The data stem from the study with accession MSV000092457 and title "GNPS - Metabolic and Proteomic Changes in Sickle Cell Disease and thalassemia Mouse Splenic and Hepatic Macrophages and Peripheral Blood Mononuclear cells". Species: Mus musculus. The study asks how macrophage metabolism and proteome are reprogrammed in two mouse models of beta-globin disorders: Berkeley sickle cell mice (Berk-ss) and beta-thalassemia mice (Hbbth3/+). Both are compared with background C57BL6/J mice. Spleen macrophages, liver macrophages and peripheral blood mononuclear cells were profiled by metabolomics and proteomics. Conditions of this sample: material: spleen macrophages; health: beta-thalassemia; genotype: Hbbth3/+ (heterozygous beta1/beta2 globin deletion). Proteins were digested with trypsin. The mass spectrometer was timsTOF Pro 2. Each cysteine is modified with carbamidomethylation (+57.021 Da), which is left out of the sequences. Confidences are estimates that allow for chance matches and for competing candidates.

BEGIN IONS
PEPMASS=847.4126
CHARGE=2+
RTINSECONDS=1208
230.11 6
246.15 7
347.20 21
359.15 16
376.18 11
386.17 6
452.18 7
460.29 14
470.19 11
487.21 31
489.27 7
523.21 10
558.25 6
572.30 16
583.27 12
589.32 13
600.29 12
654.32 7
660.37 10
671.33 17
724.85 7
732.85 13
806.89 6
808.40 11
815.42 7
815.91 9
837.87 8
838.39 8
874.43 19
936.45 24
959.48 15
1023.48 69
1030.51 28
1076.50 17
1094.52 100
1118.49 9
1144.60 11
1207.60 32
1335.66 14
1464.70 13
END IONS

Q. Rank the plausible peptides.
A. TQEQLASEM(ox)AELTAR
P(correct): 99%
Could also be: none in contention

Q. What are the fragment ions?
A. 230.11 (b2), 246.15 (y2), 347.20 (y3), 359.15 (b3), 386.17 (internal QEQ), 460.29 (y4), 470.19 (b4-NH3), 487.21 (b4), 572.30 (y5-NH3), 583.27 (b5-NH3), 589.32 (y5), 600.29 (b5), 660.37 (y6), 671.33 (b6), 732.85 (y13 2+), 838.39 (p-H2O 2+), 936.45 (y8), 959.48 (y9-CH4SO), 1023.48 (y9), 1030.51 (y10-CH4SO), 1076.50 (y10-H2O), 1094.52 (y10), 1207.60 (y11), 1335.66 (y12), 1464.70 (y13)

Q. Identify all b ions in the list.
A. b2, b3, b4, b5 and b6.

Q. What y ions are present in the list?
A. y2, y3, y4, y5, y6, y8, y9, y10, y11, y12 and y13.

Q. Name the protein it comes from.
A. Moesin (Msn, P26041), residues 413 to 427.

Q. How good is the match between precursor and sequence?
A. The deviation from the calculated m/z of 847.4067 is +7.0 ppm.